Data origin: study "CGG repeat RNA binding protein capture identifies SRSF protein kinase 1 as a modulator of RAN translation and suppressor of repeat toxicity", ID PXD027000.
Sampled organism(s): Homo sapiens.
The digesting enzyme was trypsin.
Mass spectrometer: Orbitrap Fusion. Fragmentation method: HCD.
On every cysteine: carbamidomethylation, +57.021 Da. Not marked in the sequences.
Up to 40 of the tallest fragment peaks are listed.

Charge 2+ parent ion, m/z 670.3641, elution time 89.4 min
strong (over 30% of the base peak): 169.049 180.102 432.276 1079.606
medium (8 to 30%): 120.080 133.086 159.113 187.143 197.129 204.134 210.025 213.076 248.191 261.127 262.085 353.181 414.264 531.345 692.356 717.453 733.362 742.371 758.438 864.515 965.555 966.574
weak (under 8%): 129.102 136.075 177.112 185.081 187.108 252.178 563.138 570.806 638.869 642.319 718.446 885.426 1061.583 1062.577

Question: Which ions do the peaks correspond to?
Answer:
y2	248.191
y4	432.276
y5	531.345
y8	864.515
y9	965.555
y10	1079.606
b2	261.127
y4-H2O	414.264
y10-NH3	1062.577
b2-CH4SO	197.129
internal SV-CO	159.113
internal SV	187.108
internal M[+15.9949]N	262.085
immonium F	120.080

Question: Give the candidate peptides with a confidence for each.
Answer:
  IM[+15.9949]NTFSVVPSPK[+4.0251]: 99%

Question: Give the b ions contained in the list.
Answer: b2.

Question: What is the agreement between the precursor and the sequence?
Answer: Expected m/z 670.3650; deviation -1.4 ppm.

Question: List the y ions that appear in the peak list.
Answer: y2, y4, y5, y8, y9 and y10.

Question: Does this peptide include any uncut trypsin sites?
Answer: The peptide contains none.